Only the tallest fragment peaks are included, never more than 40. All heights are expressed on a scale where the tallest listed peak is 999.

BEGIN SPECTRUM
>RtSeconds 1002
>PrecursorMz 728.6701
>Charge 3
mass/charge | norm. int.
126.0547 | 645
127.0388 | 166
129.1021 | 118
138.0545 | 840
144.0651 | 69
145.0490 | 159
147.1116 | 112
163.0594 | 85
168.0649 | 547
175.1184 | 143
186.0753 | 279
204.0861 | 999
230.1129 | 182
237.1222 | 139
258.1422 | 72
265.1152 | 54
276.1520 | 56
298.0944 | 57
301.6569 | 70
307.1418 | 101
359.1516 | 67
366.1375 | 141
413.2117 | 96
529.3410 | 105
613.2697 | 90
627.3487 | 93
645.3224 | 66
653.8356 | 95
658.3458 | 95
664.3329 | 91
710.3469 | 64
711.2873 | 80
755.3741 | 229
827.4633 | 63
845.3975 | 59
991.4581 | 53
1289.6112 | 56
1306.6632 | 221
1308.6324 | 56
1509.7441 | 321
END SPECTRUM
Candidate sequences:
* TYNTSITIHEK plus an N-glycan near 876 Da; its composition is open, taking the precursor as the M+1 isotope peak | fairly confident
Peaks accounted for: 204.0861 is HexNAc oxonium, 138.0545 is HexNAc fragment oxonium, 168.0649 is HexNAc-2H2O oxonium, 1509.7441 is Y1+, 186.0753 is HexNAc-H2O oxonium, 755.3741 is Y1++, 1306.6632 is Y0+, 366.1375 is HexHexNAc oxonium, 237.1222 is a2+, 129.1021 is y1-H2O+, 147.1116 is y1+, 413.2117 is y3+, 653.8356 is Y0++, 627.3487 is y5+, 258.1422 is y2-H2O+, 144.0651 is HexNAc fragment oxonium, 827.4633 is y7+, 276.1520 is y2+, 265.1152 is b2+

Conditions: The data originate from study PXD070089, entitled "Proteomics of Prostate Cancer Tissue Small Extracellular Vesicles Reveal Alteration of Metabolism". The material is from Mus musculus. Conditions of this sample: material: prostate tissue small extracellular vesicles; extract: ultracentrifugation with iodixanol density cushion. Peptides were produced with trypsin as the protease. Acquisition details: instrument Q Exactive HF, fragmentation HCD.